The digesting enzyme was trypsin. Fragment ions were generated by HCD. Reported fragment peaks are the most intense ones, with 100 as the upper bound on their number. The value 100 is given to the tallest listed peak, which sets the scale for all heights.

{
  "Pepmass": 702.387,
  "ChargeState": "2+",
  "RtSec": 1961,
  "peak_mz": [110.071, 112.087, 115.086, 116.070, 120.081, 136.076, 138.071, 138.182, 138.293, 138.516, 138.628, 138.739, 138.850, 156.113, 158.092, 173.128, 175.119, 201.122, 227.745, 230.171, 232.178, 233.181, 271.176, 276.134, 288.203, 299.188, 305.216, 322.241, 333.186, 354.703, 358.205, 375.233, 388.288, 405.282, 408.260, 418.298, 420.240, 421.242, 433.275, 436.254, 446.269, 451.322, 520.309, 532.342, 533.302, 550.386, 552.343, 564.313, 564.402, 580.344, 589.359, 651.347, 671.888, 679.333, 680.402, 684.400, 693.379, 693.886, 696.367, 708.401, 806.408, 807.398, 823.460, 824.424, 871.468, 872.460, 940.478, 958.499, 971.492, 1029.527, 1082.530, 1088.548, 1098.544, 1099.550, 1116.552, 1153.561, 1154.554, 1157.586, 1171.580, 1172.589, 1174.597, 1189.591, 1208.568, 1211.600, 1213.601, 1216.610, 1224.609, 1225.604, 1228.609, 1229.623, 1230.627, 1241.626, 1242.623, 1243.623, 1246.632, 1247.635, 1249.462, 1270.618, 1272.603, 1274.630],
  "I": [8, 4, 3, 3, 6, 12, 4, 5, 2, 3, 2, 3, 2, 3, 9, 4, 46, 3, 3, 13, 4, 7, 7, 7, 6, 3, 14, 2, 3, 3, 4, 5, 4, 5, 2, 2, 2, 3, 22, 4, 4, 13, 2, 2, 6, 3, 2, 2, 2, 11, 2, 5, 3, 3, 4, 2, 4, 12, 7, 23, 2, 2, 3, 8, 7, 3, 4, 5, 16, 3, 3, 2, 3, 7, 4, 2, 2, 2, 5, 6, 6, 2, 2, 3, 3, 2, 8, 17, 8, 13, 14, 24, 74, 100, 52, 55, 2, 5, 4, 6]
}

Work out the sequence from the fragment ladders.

In neutral form, the 2+ precursor at m/z 702.387 has a mass of 1402.759 Da.

Reading the y ions from the C-terminus, with water plus a proton (19.018) as the start:
y1 175.119: +156.101 = R
y2 288.203: +113.084 = L/I
y3 375.233: +87.030 = S
y4 446.269: +71.036 = A
y5 533.302: +87.033 = S
y6 696.367: +163.065 = Y
y7 824.424: +128.057 = Q
y8 971.492: +147.068 = F
Gap from the last y ion to MH+: 432.27 = Q with the terminal +304.21

b ions, from the N-terminus, starting at a proton (1.007):
b1 433.275: +432.268 = Q with the terminal +304.21
b2 580.344: +147.069 = F
b3 708.401: +128.057 = Q
b4 871.468: +163.067 = Y
b5 958.499: +87.031 = S
b6 1029.527: +71.028 = A
b7 1116.552: +87.025 = S
The last b ion falls 269.20 short of MH+ minus water, which corresponds to a gap that could be L/I + R

Peptide matched to the spectrum: [TMTpro]-QFQYSASLR, computed mass 1402.753 Da. The mass differences alone cannot distinguish L from I.

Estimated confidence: 99%
Interpreted peaks: 112.087 [imm. R-NH3], 120.081 [imm. F], 136.076 [imm. Y], 158.092 [y1-NH3], 175.119 [y1], 271.176 [y2-NH3], 288.203 [y2], 305.216 [tag ion], 358.205 [y3-NH3], 375.233 [y3], 405.282 [a1], 433.275 [b1], 446.269 [y4], 533.302 [y5], 552.343 [a2], 580.344 [b2], 679.333 [y6-NH3], 680.402 [a3], 693.379 [prec-H2O++], 696.367 [y6], 708.401 [b3], 806.408 [y7-H2O], 807.398 [y7-NH3], 824.424 [y7], 871.468 [b4], 940.478 [b5-H2O], 958.499 [b5], 971.492 [y8], 1029.527 [b6], 1098.544 [b7-H2O], 1099.550 [b7-NH3], 1116.552 [b7]